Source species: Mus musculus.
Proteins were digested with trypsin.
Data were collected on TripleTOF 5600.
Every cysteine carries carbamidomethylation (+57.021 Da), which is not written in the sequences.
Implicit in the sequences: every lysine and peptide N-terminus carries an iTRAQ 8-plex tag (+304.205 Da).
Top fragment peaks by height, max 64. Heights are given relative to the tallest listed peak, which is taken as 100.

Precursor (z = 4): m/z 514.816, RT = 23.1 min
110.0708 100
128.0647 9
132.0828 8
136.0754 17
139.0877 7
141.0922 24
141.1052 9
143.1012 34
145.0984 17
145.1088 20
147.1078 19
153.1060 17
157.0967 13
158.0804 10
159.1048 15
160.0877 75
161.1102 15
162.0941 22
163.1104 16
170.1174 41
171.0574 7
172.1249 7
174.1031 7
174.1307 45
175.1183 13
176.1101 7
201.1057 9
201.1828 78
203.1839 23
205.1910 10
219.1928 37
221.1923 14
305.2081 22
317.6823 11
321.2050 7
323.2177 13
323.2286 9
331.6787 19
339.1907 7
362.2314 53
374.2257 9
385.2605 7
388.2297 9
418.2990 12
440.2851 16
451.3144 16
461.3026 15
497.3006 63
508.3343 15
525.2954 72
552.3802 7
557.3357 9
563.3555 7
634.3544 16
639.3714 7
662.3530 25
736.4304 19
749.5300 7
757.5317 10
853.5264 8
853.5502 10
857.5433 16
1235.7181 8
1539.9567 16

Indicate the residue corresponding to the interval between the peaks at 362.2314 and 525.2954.
Gap 163.0640: tyrosine (Y), residue mass 163.0633.

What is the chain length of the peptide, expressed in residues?
10 residues.

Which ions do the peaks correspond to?
y1+ (451.3144); y2+ (508.3343); y3+ (639.3714); y4+ (736.4304); b1+ (362.2314); b2+ (525.2954); b3+ (662.3530); b3++ (331.6787); a2+ (497.3006); a3+ (634.3544); Imm-H (110.0708); Imm-Y (136.0754); whole tag (305.2081)

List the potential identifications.
GYHLLKPMGK [0.99]

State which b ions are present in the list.
b1, b2 and b3.

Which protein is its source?
Synaptic vesicle membrane protein VAT-1 homolog (Vat1, Q62465), residues 285 to 294.

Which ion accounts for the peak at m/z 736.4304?
m/z 736.4304 is due to y4+, that is, the last 4 residues (PMGK), charge 1+.

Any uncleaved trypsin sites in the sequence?
No missed sites.